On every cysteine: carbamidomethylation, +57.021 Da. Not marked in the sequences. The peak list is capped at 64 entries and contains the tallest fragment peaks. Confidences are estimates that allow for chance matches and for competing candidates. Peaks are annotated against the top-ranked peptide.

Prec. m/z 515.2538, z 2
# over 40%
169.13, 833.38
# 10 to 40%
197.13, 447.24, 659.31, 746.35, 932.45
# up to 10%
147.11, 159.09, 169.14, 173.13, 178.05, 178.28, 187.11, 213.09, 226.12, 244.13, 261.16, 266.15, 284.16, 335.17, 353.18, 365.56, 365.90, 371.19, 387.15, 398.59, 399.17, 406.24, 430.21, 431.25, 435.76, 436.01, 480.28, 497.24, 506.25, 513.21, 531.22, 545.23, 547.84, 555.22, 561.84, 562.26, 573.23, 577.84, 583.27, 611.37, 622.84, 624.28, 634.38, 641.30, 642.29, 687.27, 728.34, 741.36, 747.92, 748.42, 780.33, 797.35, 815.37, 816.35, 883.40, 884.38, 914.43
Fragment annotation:
147.11: y1
261.16: y2
447.24: y3
562.26: y4
659.31: y5
746.35: y6
833.38: y7
932.45: y8
197.13: b2
284.16: b3
371.19: b4
583.27: b6
883.40: b8
244.13: y2-NH3
430.21: y3-NH3
545.23: y4-NH3
641.30: y5-H2O
642.29: y5-NH3
728.34: y6-H2O
815.37: y7-H2O
816.35: y7-NH3
914.43: y8-H2O
266.15: b3-H2O
353.18: b4-H2O
169.13: a2
506.25: parent-H2O 2+
187.11: internal VS
213.09: internal PD
387.15: internal SSPD
399.17: internal PDW
513.21: internal PDWN
159.09: immonium W
Assignment: PVSSPDWNK
Assignment confidence: near certain
Molecular formula: C46H68N12O15
Error: +0.3 ppm
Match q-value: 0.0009
Order not shown by the fragments: none

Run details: Species listed for the study: Homo sapiens and Mus musculus. Experimental condition: genotype: JMJD5 wild type. Enzyme used for proteolysis: trypsin. Run on Orbitrap Fusion Lumos, fragmented with HCD.